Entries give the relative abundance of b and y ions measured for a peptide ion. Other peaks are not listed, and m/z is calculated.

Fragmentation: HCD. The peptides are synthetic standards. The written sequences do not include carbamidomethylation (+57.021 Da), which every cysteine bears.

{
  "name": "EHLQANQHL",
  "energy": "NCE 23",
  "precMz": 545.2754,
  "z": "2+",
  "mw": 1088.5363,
  "masses": [267.11, 269.16, 380.19, 397.22, 479.73, 480.75, 508.25, 511.26, 579.29, 582.30, 693.33, 710.36, 821.39, 823.44],
  "heights": [74, 17, 39, 6, 54, 36, 15, 22, 8, 44, 18, 59, 20, 100],
  "assignment": ["b2", "y2", "b3", "y3", "b8^2+", "y8^2+", "b4", "y4", "b5", "y5", "b6", "y6", "b7", "y7"]
}

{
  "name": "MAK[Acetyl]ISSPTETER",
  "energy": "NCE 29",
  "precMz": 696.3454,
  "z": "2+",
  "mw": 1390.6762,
  "masses": [175.12, 203.08, 373.19, 405.21, 486.27, 573.31, 595.31, 732.35, 819.38, 906.42, 1019.50, 1189.61],
  "heights": [5, 2, 94, 2, 9, 5, 7, 43, 36, 100, 51, 9],
  "assignment": ["y1", "b2", "b3", "y3", "b4", "b5", "y10^2+", "y6", "y7", "y8", "y9", "y10"]
}

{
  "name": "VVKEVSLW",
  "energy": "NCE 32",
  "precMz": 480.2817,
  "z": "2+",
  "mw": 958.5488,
  "masses": [199.14, 205.10, 318.18, 327.24, 405.21, 456.28, 555.35, 633.32, 642.38, 755.47, 761.42, 860.49],
  "heights": [13, 100, 15, 4, 2, 19, 7, 1, 16, 10, 45, 8],
  "assignment": ["b2", "y1", "y2", "b3", "y3", "b4", "b5", "y5", "b6", "b7", "y6", "y7"]
}

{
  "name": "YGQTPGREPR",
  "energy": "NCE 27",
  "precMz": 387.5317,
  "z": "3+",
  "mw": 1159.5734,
  "masses": [175.12, 221.09, 272.17, 356.20, 406.72, 470.75, 499.26],
  "heights": [2, 4, 31, 9, 10, 19, 100],
  "assignment": ["y1", "b2", "y2", "y6^2+", "y7^2+", "y8^2+", "y9^2+"]
}

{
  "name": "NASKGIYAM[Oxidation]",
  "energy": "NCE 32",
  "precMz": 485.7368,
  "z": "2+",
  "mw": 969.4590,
  "masses": [166.05, 186.09, 237.09, 273.12, 400.15, 401.21, 458.24, 570.26, 571.32, 698.35, 734.38, 785.39, 805.42, 856.42],
  "heights": [100, 16, 50, 3, 14, 2, 7, 2, 10, 6, 4, 24, 5, 6],
  "assignment": ["y1", "b2", "y2", "b3", "y3", "b4", "b5", "y5", "b6", "y6", "b7", "y7", "b8", "y8"]
}

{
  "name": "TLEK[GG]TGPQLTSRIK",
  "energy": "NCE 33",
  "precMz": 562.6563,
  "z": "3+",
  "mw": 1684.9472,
  "masses": [147.11, 215.14, 260.20, 302.69, 344.19, 359.23, 416.30, 421.22, 471.79, 500.30, 503.33, 550.82, 586.32, 604.38, 671.89, 687.37, 717.46, 736.41, 744.39, 792.96, 841.44, 845.52, 942.57, 969.50, 999.59, 1100.64],
  "heights": [10, 53, 4, 7, 9, 5, 5, 3, 18, 20, 32, 28, 4, 100, 41, 5, 69, 85, 6, 11, 3, 15, 21, 5, 31, 33],
  "assignment": ["y1", "b2", "y2", "y5^2+", "b5^2+", "y6^2+", "y3", "b7^2+", "y8^2+", "y9^2+", "y4", "y10^2+", "b4", "y5", "y11^2+", "b5", "y6", "y12^2+", "b6", "y13^2+", "b7", "y7", "y8", "b8", "y9", "y10"]
}

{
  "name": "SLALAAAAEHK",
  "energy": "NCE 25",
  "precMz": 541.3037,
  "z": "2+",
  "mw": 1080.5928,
  "masses": [147.11, 201.12, 272.16, 284.17, 349.19, 385.24, 405.73, 413.21, 441.25, 456.28, 484.25, 497.79, 527.32, 555.29, 598.36, 626.33, 669.39, 697.36, 798.44, 810.45, 881.48, 935.49],
  "heights": [6, 56, 83, 10, 4, 20, 16, 5, 59, 13, 14, 6, 5, 28, 3, 66, 1, 100, 2, 47, 68, 5],
  "assignment": ["y1", "b2", "b3", "y2", "y7^2+", "b4", "y8^2+", "y3", "y9^2+", "b5", "y4", "y10^2+", "b6", "y5", "b7", "y6", "b8", "y7", "b9", "y8", "y9", "b10"]
}

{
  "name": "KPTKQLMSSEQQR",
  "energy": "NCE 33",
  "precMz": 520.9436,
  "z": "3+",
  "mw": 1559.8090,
  "masses": [175.12, 226.15, 292.18, 303.18, 327.20, 348.72, 367.68, 414.24, 431.24, 457.76, 489.74, 501.28, 560.28, 565.80, 583.36, 617.81, 629.83, 647.31, 668.34, 696.44, 716.86, 734.34, 827.48, 865.38, 978.47, 1106.53],
  "heights": [17, 8, 2, 8, 10, 8, 3, 8, 20, 3, 2, 2, 22, 2, 5, 12, 2, 39, 9, 8, 70, 100, 3, 32, 13, 9],
  "assignment": ["y1", "b2", "b5^2+", "y2", "b3", "b6^2+", "y6^2+", "b7^2+", "y3", "b8^2+", "y8^2+", "b9^2+", "y4", "b10^2+", "b5", "y10^2+", "b11^2+", "y5", "y11^2+", "b6", "y12^2+", "y6", "b7", "y7", "y8", "y9"]
}

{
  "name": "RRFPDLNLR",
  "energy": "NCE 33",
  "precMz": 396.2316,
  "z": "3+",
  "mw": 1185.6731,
  "masses": [157.11, 175.12, 230.64, 288.20, 313.21, 336.68, 364.21, 393.22, 402.25, 450.25, 506.79, 515.33, 515.79, 557.33, 630.36, 727.41, 874.48, 899.48],
  "heights": [20, 36, 4, 11, 4, 100, 7, 8, 42, 48, 8, 82, 15, 1, 25, 17, 5, 2],
  "assignment": ["b2^2+", "y1", "b3^2+", "y2", "b2", "b5^2+", "y6^2+", "b6^2+", "y3", "b7^2+", "b8^2+", "y4", "y8^2+", "b4", "y5", "y6", "y7", "b7"]
}

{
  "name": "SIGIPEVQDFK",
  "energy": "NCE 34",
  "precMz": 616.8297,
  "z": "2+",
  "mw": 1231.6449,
  "masses": [147.11, 201.12, 258.14, 294.18, 371.23, 409.21, 431.72, 537.27, 636.34, 765.38, 862.43, 1032.54],
  "heights": [5, 34, 77, 12, 5, 6, 13, 8, 15, 6, 100, 15],
  "assignment": ["y1", "b2", "b3", "y2", "b4", "y3", "y7^2+", "y4", "y5", "y6", "y7", "y9"]
}

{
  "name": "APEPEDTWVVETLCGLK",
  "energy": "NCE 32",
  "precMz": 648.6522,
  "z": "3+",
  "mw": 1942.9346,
  "masses": [147.11, 169.10, 260.20, 298.14, 317.22, 460.25, 477.25, 590.33, 691.38, 740.31, 820.42, 919.49, 926.39, 1018.56, 1025.46, 1124.53],
  "heights": [30, 19, 5, 13, 18, 7, 37, 22, 80, 10, 100, 87, 17, 16, 12, 4],
  "assignment": ["y1", "b2", "y2", "b3", "y3", "y8^2+", "y4", "y5", "y6", "b7", "y7", "y8", "b8", "y9", "b9", "b10"]
}